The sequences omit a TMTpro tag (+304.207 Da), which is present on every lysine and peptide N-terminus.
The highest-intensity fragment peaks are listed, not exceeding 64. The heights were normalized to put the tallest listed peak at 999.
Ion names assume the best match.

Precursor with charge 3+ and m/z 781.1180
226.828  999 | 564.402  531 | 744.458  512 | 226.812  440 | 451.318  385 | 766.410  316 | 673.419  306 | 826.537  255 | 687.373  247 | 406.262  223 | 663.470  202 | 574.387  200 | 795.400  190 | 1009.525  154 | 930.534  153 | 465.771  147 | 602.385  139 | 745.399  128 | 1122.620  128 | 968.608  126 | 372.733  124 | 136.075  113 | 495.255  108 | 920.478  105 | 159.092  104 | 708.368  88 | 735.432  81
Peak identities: 451.318 y1 +K, 564.402 y2 +L, 663.470 y3 +V, 826.537 y4 +Y, 968.608 y6 +AA, 406.262 b1 +T, 602.385 b3 +PV, 673.419 b4 +A, 744.458 b5 +A, 930.534 b6 +W, 574.387 a3, 136.075 imm. Y, 159.092 imm. W
Proposed sequence: TPVAAWDSQLAAYVLK (0.85); SPIAAWDSQLAAYVLK (0.15)
The evidence is split between these peptides.
Modified residues: only the fixed ones
Molecular formula: C97[13C]14H175N21[15N]4O29
Calculated monoisotopic mass: 2340.3339 Da
Protein match: DNA polymerase I (polA, Q6MPP6)
Protein positions: 402-417
Precursor neutral mass: 2340.332 Da
Order taken from the database: P2-V3, D7-L10

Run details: Digestion protease: trypsin. Tandem mass spectra were obtained on Orbitrap Fusion Lumos.